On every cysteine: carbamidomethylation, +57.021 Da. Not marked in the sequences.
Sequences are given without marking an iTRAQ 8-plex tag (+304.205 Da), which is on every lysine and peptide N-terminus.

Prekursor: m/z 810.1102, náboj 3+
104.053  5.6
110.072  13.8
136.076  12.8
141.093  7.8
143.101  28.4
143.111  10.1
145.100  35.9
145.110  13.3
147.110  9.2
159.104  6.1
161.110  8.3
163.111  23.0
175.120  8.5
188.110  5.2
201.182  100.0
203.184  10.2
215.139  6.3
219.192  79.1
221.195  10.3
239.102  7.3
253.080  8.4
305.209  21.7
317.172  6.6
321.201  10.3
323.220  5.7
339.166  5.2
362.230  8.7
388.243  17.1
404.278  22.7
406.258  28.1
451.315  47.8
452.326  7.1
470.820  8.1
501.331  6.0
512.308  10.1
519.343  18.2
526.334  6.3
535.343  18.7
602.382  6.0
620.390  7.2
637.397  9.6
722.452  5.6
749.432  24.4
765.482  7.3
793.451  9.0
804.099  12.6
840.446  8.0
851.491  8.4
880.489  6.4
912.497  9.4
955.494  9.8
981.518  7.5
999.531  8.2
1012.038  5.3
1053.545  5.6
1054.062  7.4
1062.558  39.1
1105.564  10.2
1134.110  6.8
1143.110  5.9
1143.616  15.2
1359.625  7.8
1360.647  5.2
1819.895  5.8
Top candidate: TITEYSMNDEGKK
Confidence: confident
Calculated mass: 2427.3084 Da | Mass error: +0.2 ppm | Cleavages seen: 9 of 12 | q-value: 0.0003 | Source protein: Eukaryotic translation initiation factor 3 subunit G (C7M84_022326, A0A3R7QN85) | Location: 37-49 | Precursor neutral mass: 2427.309 Da
Annotation: 451.315 (y1), 470.820 (y3(2+)), 535.343 (y4(2+)), 840.446 (y9(2+)), 955.494 (y11(2+)), 1012.038 (y12(2+)), 406.258 (b1), 519.343 (b2), 620.390 (b3), 749.432 (b4), 912.497 (b5), 999.531 (b6), 1359.625 (b9), 526.334 (y4-H2O(2+)), 501.331 (b2-H2O), 602.382 (b3-H2O), 981.518 (b6-H2O), 804.099 (prec-H2O(3+)), 104.053 (imm M), 136.076 (imm Y)

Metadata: In terms of species, the sample is from Penaeus vannamei. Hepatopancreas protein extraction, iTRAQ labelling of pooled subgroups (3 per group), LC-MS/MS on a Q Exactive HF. The sample: material: hepatopancreas; treatment: white spot syndrome virus infection; time: 12 h post infection. Proteolysis was carried out with trypsin. Measurements were performed with Q Exactive HF as the instrument.